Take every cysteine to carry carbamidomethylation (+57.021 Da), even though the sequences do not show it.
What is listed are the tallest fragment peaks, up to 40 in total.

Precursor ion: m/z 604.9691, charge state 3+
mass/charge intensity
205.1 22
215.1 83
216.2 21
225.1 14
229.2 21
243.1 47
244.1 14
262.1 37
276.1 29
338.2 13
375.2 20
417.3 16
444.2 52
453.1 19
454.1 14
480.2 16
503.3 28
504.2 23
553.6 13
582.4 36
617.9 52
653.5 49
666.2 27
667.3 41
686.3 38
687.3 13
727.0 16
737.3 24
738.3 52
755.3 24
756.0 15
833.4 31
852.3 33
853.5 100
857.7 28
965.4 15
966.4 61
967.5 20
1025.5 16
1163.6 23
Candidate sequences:
1. VGFGFAAGGSEFGGKPAEK (secure, 99%)
Formula: C83H121N21O25
Calculated mass: 1811.8842 Da
Explained intensity: 36%
Bonds covered: 11 of 18
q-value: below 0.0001
Source protein: Uncharacterized spore protein YtfJ (ytfJ, O34806)
Measured neutral mass: 1811.885 Da
Residues the ladder does not order: G2-F3, G9-E11, G13-K15, P16-A17, E18-K19
Ions assigned: 276.1 = y2 | 444.2 = y4 | 686.3 = y7 | 833.4 = y8 | 553.6 = y11^2+ | 1163.6 = y12 | 582.4 = y12^2+ | 617.9 = y13^2+ | 653.5 = y14^2+ | 727.0 = y15^2+ | 755.3 = y16^2+ | 857.7 = y18^2+ | 480.2 = a5 | 417.3 = b10-H2O^2+ or y8^2+ | 687.3 = y7 13C

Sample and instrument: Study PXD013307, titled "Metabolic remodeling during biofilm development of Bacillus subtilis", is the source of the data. Source organism: Bacillus subtilis subsp. subtilis NCIB 3610 = ATCC 6051 = DSM 10. The sample: strain: NCIB 3610; material: pellicle biofilm cells; time: 32 h. The proteins had been digested by trypsin. Peptides were fragmented with HCD. The fragment scans are low resolution (about ±0.5 m/z).